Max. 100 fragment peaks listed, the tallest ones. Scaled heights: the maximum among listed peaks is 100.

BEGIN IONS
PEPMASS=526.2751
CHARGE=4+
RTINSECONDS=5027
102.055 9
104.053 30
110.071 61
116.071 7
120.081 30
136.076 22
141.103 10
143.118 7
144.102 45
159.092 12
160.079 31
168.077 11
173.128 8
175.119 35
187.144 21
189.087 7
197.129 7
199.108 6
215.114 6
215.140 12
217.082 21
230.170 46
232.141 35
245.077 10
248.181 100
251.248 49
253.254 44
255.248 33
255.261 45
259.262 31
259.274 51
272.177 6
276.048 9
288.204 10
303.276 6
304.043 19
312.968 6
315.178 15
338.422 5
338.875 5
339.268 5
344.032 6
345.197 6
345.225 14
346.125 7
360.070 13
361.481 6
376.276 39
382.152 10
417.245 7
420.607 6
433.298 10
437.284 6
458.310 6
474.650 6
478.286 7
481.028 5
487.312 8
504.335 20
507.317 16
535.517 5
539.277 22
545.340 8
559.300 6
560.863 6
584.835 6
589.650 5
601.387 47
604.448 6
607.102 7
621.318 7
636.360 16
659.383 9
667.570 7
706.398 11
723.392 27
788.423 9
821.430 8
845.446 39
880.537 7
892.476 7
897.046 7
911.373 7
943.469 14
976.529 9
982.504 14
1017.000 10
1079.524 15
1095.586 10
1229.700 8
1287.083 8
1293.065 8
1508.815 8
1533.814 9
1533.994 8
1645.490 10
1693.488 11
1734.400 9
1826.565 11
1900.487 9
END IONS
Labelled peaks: 175.119 (y1); 232.141 (y2); 345.225 (y3); 458.310 (y4); 545.340 (y5); 659.383 (y6); 788.423 (y7); 845.446 (y8); 982.504 (y9); 1095.586 (y10); 215.114 (y2-NH3); 102.055 (imm E); 104.053 (imm M); 110.071 (imm H); 230.170 (whole tag)
Call: [TMT6plex]-MTDETISLHGENSLIGR
Certainty: 99%
PTMs: a TMT 6/10/11-plex tag on the N-terminus | Precursor mass error: +1.7 ppm | Stretches of unproven order: M1-S7

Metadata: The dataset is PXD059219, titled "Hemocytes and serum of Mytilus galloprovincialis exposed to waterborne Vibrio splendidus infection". Source organism: Mytilus galloprovincialis. Mediterranean mussels were challenged with waterborne Vibrio splendidus for 24 hours and hemolymph proteomes were compared with unchallenged controls. Hemocytes and serum were analysed separately, each as a TMT 10-plex of 5 control and 5 infected pools, fractionated into 8 high-pH fractions. Recorded for this sample: run type: fraction series; material: hemocytes; tmt mix: 5 control and 5 Vibrio splendidus infected pools; fraction: high pH fraction 4. The proteins had been digested by trypsin. The spectra were recorded on LTQ Orbitrap Elite.